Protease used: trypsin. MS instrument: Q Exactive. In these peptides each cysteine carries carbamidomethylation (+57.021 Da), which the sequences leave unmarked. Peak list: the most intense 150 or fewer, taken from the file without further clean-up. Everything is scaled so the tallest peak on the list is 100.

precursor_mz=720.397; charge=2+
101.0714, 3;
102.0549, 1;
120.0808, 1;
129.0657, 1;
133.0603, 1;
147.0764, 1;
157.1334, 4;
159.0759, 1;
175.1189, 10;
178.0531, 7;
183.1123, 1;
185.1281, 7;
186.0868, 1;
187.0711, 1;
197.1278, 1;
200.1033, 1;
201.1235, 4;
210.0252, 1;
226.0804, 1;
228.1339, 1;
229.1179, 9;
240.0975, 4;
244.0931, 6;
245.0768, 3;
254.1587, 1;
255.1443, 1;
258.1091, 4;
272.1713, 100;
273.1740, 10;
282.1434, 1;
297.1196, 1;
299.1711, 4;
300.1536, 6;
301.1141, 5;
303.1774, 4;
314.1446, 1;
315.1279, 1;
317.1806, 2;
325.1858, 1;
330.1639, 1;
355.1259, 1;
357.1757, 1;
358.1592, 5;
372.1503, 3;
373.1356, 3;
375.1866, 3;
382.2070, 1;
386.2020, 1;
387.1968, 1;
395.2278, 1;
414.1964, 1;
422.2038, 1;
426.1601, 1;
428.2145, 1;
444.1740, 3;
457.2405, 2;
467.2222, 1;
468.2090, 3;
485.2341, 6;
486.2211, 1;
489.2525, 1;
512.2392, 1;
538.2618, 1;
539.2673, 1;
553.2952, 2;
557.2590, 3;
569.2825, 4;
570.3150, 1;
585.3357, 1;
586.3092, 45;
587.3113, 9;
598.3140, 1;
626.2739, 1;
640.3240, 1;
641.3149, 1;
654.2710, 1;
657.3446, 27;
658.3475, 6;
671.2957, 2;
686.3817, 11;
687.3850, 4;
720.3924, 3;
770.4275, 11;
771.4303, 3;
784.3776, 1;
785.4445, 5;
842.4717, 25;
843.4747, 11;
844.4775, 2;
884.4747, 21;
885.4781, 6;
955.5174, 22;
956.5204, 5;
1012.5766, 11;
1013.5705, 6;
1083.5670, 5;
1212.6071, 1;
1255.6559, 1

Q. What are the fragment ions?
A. 175.1189 -> y1 | 272.1713 -> y2 | 387.1968 -> y3 | 585.3357 -> y5 | 686.3817 -> y6 | 785.4445 -> y7 | 842.4717 -> y8 | 1012.5766 -> y10 | 1255.6559 -> y12 | 185.1281 -> b2 | 300.1536 -> b3 | 428.2145 -> b4 | 485.2341 -> b5 | 598.3140 -> b6 | 254.1587 -> y2-H2O | 255.1443 -> y2-NH3 | 282.1434 -> b3-H2O | 467.2222 -> b5-H2O | 468.2090 -> b5-NH3 | 157.1334 -> a2 | 457.2405 -> a5 | 720.3924 -> p++ | 159.0759 -> internal AD-CO | 183.1123 -> internal VT-H2O | 186.0868 -> internal QG | 187.0711 -> internal AD | 201.1235 -> internal VT | 228.1339 -> internal GIG | 244.0931 -> internal DQ | 299.1711 -> internal QGI | 301.1141 -> internal DQG | 315.1279 -> internal ADQ | 372.1503 -> internal ADQG | 414.1964 -> internal DQGI | 101.0714 -> Q immonium | 273.1740 -> y2 isotope | 687.3850 -> y6 isotope | 843.4747 -> y8 isotope | 844.4775 -> y8 2nd isotope

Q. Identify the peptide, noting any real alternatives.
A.
  LADQGIGVTVVDPR: very strong, 99%
Probable co-eluting peptide: LDEQANLAPWQR, charge 2, m/z 720.87; its peaks: 229.1179 -> b2 | 303.1774 -> y2 | 358.1592 -> b3 | 486.2211 -> b4 | 489.2525 -> y3 | 557.2590 -> b5 | 586.3092 -> y4 | 657.3446 -> y5 | 671.2957 -> b6 | 770.4275 -> y6 | 784.3776 -> b7 | 884.4747 -> y7 | 1083.5670 -> y9 | 1212.6071 -> y10